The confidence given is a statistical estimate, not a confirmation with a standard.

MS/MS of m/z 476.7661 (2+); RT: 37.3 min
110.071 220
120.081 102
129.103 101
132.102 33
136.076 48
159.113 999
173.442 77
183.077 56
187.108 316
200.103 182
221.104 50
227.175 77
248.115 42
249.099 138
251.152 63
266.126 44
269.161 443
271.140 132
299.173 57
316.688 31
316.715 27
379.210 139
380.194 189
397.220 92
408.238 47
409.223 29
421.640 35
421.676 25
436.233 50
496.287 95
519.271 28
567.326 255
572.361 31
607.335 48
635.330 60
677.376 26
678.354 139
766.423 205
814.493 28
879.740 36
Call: SVAQAVQHL
Reliability: confident
Formula: C41H69N13O13 | Calculated mass: 951.5138 Da | Mass error: +4.1 ppm | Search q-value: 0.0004 | Protein: UPF0500 protein C1orf216 (C1orf216, Q8TAB5) | Residues: 146-154 | Taxon: Homo sapiens | Order not shown by the fragments: S1-V2, A3-Q4
What each peak is:
132.102	y1 +L
269.161	y2 +H
397.220	y3 +Q
496.287	y4 +V
567.326	y5 +A
766.423	y7 +AQ
187.108	b2 +SV
251.152	y2-H2O
379.210	y3-H2O
380.194	y3-NH3
678.354	y6-NH3
159.113	a2
200.103	internal AQ
266.126	internal QH
271.140	internal AQA
299.173	internal VAQ
436.233	internal AVQH
110.071	immonium H

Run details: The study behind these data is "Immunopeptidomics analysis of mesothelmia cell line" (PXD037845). The biological source of the sample is Homo sapiens. The samples were not digested with a protease. For these measurements the instrument was Orbitrap Fusion.